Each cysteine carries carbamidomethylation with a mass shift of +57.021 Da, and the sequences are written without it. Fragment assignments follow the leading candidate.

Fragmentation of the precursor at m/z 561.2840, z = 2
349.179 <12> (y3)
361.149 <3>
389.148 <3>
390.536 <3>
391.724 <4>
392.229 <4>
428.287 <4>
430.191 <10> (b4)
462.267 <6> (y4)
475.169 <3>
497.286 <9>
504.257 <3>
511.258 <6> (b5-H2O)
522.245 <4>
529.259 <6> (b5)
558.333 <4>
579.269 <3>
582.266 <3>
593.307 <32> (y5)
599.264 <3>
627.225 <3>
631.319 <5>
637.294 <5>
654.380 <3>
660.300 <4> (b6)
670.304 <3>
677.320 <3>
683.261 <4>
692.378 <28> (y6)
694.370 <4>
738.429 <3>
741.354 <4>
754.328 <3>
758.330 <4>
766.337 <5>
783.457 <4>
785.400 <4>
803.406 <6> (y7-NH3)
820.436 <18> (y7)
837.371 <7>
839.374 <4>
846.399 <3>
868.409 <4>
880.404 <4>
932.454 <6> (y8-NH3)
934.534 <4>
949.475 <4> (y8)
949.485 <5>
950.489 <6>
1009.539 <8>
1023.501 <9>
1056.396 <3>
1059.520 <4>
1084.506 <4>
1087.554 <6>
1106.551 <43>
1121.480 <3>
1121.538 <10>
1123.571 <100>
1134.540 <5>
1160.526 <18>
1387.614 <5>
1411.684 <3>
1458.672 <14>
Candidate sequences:
1) TAEQVMISSR (confident, 99%)
PTMs: none
Chemical formula: C45H80N14O17S
Theoretical neutral mass: 1120.5547 Da
Matched intensity: 26%
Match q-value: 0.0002
Protein match: Flavin-containing monooxygenase 3 (FMO3, P31513)
Species: Homo sapiens
Stretches of unproven order: T1-A2, S8-R10

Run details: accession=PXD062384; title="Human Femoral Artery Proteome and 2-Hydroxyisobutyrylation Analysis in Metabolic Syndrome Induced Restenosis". Species: Homo sapiens. The proteins were cleaved with trypsin. Spectra were acquired on timsTOF Pro. Processing: isotope clusters collapsed and converted to charge 1; other peaks left as measured.